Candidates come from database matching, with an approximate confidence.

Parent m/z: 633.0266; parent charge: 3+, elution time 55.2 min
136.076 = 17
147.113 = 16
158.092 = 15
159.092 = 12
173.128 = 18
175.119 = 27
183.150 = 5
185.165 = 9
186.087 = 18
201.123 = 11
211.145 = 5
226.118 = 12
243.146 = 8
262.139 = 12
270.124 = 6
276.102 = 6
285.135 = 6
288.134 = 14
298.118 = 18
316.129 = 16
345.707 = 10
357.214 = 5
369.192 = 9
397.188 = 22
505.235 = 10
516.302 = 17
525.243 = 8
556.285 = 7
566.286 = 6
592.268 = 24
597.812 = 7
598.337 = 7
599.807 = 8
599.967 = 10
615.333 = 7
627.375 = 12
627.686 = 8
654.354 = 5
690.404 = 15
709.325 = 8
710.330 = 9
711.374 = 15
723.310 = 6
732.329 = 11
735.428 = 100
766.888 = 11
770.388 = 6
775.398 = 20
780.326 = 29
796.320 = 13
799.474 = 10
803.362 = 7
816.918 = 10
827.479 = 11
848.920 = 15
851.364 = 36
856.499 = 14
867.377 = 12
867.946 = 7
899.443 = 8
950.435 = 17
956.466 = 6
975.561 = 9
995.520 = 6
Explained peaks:
136.08 Y immonium
158.09 a2
175.12 y1
186.09 b2
345.71 y5^2
516.30 y8^2
690.40 y5
735.43 y12^2
799.47 y13^2
856.50 y14^2
995.52 b9
ID: NANKPLLDEIVPVYRR
Confidence in the match: 0.90
Modifications: none
Elemental formula: C85H141N25O24
Calculated monoisotopic mass: 1896.0581 Da
Intensity explained: 30%
Protein: Golgi resident protein GCP60 (ACBD3, Q9H3P7)
Taxon: Homo sapiens

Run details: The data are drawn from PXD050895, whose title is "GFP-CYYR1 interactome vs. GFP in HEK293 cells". Origin (species): Homo sapiens. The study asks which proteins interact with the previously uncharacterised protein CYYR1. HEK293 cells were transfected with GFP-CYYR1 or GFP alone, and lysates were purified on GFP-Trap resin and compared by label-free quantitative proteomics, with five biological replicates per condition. Experimental condition: strain: HEK293; material: cell lysate; extract: GFP-Trap affinity pull-down. Digested with trypsin. The fragmentation method was HCD, and the measurements were made on Q Exactive HF-X.